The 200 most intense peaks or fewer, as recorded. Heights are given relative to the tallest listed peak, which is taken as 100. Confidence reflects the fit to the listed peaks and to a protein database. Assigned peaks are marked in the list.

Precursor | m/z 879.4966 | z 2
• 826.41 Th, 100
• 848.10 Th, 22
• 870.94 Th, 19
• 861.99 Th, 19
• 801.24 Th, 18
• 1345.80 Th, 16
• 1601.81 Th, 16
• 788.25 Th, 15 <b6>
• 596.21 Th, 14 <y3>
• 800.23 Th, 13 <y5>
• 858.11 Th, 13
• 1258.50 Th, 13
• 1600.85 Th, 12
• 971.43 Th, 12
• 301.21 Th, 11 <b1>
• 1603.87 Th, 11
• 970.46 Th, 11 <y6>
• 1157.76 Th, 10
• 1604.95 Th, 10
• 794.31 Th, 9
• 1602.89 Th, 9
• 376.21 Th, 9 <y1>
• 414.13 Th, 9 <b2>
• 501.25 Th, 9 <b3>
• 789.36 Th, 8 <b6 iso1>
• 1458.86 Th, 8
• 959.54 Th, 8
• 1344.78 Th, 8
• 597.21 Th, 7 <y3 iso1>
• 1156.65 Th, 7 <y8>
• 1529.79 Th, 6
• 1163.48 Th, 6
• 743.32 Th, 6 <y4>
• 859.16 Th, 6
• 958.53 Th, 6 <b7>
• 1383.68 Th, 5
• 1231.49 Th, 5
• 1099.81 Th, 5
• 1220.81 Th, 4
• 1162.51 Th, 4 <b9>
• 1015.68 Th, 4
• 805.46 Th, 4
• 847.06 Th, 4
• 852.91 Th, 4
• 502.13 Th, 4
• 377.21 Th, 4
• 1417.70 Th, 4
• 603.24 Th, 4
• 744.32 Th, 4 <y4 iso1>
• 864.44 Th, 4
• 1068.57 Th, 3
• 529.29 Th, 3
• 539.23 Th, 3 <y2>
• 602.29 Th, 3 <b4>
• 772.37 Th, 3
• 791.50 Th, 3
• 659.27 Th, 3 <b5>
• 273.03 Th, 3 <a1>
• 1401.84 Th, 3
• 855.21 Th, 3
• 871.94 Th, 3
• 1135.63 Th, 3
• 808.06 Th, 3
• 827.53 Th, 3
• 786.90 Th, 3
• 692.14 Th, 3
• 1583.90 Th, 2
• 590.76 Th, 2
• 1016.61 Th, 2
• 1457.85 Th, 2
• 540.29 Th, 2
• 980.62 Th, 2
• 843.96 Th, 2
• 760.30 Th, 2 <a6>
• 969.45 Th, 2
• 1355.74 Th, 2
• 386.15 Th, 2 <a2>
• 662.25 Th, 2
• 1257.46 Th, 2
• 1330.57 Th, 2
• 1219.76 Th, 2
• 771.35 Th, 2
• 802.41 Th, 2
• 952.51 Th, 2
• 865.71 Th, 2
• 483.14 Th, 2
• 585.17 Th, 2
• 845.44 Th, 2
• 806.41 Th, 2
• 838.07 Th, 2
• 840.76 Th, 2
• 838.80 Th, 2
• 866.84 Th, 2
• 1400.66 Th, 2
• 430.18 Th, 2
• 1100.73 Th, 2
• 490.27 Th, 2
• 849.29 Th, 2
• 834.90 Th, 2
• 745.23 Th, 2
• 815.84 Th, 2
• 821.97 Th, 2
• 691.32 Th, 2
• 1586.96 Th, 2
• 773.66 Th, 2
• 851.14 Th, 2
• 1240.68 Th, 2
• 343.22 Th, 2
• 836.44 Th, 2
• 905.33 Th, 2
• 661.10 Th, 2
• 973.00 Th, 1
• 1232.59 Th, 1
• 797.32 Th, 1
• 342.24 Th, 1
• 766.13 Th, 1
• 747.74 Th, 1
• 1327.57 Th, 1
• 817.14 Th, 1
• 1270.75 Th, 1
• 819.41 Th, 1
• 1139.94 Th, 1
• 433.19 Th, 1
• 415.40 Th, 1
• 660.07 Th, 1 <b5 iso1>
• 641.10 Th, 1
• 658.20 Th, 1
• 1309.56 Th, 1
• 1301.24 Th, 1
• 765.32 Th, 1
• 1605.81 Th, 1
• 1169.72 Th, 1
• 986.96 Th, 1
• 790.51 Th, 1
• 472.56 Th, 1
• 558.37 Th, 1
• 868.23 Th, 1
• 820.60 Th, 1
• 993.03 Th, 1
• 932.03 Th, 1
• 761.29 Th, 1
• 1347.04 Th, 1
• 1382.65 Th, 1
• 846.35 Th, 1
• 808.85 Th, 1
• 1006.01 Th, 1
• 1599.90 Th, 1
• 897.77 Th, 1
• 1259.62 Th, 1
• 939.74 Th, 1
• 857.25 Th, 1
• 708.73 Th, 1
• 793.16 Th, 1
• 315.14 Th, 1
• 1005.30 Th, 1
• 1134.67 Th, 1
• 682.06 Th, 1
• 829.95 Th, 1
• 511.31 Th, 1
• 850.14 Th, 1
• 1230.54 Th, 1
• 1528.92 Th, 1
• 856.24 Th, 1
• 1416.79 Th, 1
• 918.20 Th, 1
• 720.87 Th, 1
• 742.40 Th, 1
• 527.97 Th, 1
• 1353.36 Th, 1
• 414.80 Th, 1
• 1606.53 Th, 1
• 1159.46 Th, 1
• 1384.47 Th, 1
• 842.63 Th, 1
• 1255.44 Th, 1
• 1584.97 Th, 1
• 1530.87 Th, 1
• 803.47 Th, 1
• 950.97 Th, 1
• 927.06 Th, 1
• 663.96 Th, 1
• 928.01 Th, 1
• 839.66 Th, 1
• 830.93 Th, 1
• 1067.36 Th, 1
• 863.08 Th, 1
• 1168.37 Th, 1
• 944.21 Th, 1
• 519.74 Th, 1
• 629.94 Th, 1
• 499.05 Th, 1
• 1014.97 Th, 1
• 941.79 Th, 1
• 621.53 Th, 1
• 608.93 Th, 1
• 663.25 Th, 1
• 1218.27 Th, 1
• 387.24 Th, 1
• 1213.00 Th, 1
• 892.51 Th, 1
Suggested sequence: [TMT6plex]-ALSTGEK[Acetyl]GFGYK[TMT6plex] (high)
Modified residues: a TMT 6/10/11-plex tag on the N-terminus, acetylation on K7 and a TMT 6/10/11-plex tag on K12
Calculated mass: 1756.9765 Da
Precursor mass error: +1.2 ppm
Matched intensity: 19%
Bonds covered: 11 of 11
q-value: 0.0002
Protein's organism: Homo sapiens
Precursor neutral mass: 1756.979 Da
Residues whose order the peaks leave open: none

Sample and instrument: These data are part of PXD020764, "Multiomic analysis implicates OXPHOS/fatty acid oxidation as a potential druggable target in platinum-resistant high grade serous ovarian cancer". Sampled organism(s): Homo sapiens. Sample details: material: cells; health: high grade serous ovarian cancer; extract: acetyl-lysine peptide enrichment (acetylome); multiplexed conditions: cell line pairs (platinum-sensitive and resistant), carboplatin 8 h, 24 h or vehicle, plus bridge channel. The digest was prepared with trypsin. MS instrument: Orbitrap Fusion | fragmentation: CID. Fragment tolerance: 0.5 m/z.